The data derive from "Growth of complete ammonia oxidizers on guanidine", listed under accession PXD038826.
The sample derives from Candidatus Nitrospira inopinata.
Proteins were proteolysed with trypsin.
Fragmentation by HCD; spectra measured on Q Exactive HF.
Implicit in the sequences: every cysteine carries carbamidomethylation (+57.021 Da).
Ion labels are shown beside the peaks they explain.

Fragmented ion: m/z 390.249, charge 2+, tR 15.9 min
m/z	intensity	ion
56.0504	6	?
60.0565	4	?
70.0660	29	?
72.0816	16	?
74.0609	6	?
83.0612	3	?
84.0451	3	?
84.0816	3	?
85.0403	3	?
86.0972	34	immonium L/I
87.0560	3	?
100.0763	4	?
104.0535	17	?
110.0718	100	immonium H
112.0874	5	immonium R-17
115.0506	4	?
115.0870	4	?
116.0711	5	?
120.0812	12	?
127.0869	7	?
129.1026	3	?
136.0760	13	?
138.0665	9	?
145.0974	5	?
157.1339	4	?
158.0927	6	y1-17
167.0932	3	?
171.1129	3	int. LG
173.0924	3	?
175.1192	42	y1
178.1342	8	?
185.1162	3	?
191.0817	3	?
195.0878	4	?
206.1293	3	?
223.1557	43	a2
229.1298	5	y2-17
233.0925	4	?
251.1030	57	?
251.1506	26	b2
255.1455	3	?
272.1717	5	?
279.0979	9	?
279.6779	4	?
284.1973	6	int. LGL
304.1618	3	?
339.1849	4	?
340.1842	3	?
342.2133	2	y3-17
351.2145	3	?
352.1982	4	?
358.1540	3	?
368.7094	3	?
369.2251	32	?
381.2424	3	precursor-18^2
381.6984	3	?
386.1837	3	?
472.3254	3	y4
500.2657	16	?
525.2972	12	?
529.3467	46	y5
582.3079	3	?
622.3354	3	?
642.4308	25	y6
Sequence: HLGLIAR
Confidence: near certain
Modifications: none
Chemical formula: C35H62N12O8
Intensity explained: 49%
Backbone bonds with an ion: 4 of 6
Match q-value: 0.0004
From protein: Putative (Glutamate-ammonia-ligase) adenylyltransferase, subunit A (Modular protein) (NITINOP_1785, A0A0S4KUA4)
Position in protein: 50-56